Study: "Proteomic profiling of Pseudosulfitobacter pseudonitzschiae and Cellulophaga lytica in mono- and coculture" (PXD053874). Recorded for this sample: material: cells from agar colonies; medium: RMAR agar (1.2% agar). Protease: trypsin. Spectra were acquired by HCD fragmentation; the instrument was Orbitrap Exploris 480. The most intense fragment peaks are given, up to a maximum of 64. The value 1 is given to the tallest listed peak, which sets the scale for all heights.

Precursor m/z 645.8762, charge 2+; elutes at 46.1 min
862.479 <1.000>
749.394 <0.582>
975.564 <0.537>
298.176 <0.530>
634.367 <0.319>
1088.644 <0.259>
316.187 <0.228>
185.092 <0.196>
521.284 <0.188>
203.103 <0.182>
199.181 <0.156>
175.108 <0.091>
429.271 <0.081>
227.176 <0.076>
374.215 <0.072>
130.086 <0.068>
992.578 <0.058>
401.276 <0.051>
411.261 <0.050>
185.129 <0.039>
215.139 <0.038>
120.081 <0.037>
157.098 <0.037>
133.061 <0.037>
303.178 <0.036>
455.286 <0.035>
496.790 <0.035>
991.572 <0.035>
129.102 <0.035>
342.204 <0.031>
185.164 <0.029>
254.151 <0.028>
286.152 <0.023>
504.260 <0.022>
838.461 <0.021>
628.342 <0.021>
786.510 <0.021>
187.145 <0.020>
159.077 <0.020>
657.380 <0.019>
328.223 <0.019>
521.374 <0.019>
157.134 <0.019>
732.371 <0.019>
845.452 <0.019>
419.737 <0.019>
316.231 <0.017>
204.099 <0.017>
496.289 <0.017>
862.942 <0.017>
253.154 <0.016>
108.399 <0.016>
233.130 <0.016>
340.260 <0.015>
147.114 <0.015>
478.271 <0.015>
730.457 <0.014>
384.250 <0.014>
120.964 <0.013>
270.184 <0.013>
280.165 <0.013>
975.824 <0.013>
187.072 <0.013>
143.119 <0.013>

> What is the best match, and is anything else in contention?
{"TTLILDIFAQR": "high"}

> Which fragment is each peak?
862.479 y7 | 749.394 y6 | 975.564 y8 | 298.176 b3-H2O | 634.367 y5 | 1088.644 y9 | 316.187 b3 | 185.092 b2-H2O | 521.284 y4 | 203.103 b2 | 199.181 int(LI-CO) | 175.108 a2 | 429.271 b4 | 227.176 int(LI) | 374.215 y3 | 401.276 a4 | 411.261 b4-H2O | 215.139 int(TL) | 120.081 F immonium | 303.178 y2 | 455.286 int(LILD) | 342.204 int(ILD) | 286.152 y2-NH3 | 504.260 y4-NH3 | 187.145 int(TL-CO) | 657.380 b6 | 328.223 int(TLI) | 732.371 y6-NH3 | 845.452 y7-NH3 | 340.260 int(LIL)